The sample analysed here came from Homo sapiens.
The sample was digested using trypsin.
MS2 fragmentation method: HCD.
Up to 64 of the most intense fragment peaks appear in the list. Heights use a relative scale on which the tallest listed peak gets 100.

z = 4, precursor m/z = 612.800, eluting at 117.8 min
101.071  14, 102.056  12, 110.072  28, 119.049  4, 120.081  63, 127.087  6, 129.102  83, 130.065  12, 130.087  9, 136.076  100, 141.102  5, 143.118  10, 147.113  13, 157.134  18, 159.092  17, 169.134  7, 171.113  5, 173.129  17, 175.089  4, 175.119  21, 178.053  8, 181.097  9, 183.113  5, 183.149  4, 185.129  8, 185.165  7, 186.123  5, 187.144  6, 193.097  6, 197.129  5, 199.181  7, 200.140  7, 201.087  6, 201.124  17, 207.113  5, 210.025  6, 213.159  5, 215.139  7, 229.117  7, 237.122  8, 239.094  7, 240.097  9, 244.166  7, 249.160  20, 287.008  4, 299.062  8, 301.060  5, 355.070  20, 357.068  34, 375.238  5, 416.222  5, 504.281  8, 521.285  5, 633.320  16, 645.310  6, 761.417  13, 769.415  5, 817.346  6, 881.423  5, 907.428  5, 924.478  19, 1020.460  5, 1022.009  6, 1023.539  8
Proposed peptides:
  IYQ[Deamidated]DAYRAEWQVYKEEISR (60%)
  IYQDAYRAEWQ[Deamidated]VYKEEISR (20%)
  IYQDAYRAEWQVYKEEISR with an M+1 precursor (10%)
Source protein: Transcription factor A, mitochondrial (TFAM, Q00059)
Protein positions: 98-116
Organism: Homo sapiens
Assignments for the first candidate: y1+ +R (175.119) | y3+ +IS (375.238) | y4+ +E (504.281) | y5+ +E (633.320) | y6+ +K (761.417) | y7+ +Y (924.478) | y8+ +V (1023.539) | y16++ (1022.009) | a2+ (249.160) | imm. Q (101.071) | imm. E (102.056) | imm. Y (136.076) | imm. W (159.092)